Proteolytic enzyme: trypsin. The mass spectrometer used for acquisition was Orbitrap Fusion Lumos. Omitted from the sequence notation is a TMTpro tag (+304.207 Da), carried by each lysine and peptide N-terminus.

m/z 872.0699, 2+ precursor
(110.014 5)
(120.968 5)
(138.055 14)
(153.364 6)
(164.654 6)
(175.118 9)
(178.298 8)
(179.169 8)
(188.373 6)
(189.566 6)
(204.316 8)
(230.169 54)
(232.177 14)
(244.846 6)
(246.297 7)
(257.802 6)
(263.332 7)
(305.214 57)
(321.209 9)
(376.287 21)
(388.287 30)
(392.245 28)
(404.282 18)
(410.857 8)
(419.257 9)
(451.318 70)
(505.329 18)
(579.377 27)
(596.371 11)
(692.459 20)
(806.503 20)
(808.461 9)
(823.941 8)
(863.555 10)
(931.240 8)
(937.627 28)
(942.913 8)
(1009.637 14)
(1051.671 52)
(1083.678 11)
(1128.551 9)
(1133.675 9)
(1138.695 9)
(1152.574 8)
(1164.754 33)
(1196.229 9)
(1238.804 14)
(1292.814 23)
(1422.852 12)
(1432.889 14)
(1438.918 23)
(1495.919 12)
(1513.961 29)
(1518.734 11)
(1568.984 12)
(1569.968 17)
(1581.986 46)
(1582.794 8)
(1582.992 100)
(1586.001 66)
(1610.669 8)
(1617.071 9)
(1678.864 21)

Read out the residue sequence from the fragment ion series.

Neutral precursor mass: 1742.125 Da, from m/z 872.0699 at charge 2+.

y ladder, starting at 19.018 for water plus a proton, read from the C-terminus:
y1 451.318: +432.300 = K(+304.21)
y2 579.377: +128.059 = Q
y3 692.459: +113.082 = L/I
y4 806.503: +114.044 = N
y5 1238.804: +432.301 = K(+304.21)
Remaining mass between the last y ion and MH+: 504.33 = tentatively L/I + S, or T + V, after taking off the terminal +304.21, order unknown

b series, read from the N-terminus, beginning at a proton (1.007):
b1 392.245: +391.238 = S with the terminal +304.21
b2 505.329: +113.084 = L/I
b3 937.627: +432.298 = K(+304.21)
b4 1051.671: +114.044 = N
b5 1164.754: +113.083 = L/I
b6 1292.814: +128.060 = Q
The whole peptide (MH+ - H2O) lies 432.31 above the last b ion, matching K(+304.21)

For the matched peptide, SIKNIQK, the calculated mass is 1742.124 Da. The mass differences alone cannot distinguish L from I.

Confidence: 0.98
Fragment assignments:
mz,ion
451.318,y1
579.377,y2
692.459,y3
806.503,y4
1238.804,y5
392.245,b1
505.329,b2
937.627,b3
1051.671,b4
1164.754,b5
1292.814,b6
863.555,prec-NH3^2+
305.214,tag ion